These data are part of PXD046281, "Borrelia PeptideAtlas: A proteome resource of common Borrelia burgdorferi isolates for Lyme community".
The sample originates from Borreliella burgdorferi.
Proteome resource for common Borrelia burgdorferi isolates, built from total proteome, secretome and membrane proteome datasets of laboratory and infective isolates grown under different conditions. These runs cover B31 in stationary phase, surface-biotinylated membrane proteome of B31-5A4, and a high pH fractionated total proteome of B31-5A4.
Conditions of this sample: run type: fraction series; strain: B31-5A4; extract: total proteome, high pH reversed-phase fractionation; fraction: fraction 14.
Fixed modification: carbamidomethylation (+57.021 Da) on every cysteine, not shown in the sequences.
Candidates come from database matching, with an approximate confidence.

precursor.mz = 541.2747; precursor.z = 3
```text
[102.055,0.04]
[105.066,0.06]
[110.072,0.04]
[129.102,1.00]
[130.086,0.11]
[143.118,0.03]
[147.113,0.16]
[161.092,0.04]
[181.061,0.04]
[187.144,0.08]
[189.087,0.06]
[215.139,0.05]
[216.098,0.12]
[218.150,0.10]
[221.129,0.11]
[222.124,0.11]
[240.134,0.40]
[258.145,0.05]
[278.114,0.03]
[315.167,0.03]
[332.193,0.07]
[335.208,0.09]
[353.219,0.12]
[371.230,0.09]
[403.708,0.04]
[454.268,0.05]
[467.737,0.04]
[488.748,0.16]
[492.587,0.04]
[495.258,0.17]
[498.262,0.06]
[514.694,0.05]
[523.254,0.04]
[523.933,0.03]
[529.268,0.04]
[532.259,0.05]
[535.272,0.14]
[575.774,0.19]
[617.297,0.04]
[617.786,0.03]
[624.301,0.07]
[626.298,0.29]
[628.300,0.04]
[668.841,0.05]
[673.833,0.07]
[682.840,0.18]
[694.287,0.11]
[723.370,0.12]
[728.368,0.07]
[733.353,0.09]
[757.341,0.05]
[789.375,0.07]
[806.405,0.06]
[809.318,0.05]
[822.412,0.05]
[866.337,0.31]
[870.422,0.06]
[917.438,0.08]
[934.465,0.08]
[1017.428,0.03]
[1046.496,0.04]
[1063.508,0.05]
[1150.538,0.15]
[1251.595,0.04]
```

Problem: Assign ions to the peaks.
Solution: {"147.113": "y1 +K", "723.370": "y6", "1251.595": "y10", "626.298": "y10^2", "682.840": "y11^2 +L", "258.145": "b2 +KE", "371.230": "b3 +L", "628.300": "b10^2", "129.102": "y1-H2O", "130.086": "y1-NH3", "617.297": "y10-H2O^2", "617.786": "y10-NH3^2", "673.833": "y11-H2O^2", "240.134": "b2-H2O", "353.219": "b3-H2O", "535.272": "prec-H2O^3", "102.055": "E immonium"}

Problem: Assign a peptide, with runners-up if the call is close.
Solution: KELFSM(ox)FAERGYK - confident

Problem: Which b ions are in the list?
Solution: b2, b3 and b10.

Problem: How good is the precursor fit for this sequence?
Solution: The m/z calculates to 541.2729, so the error is +3.2 ppm.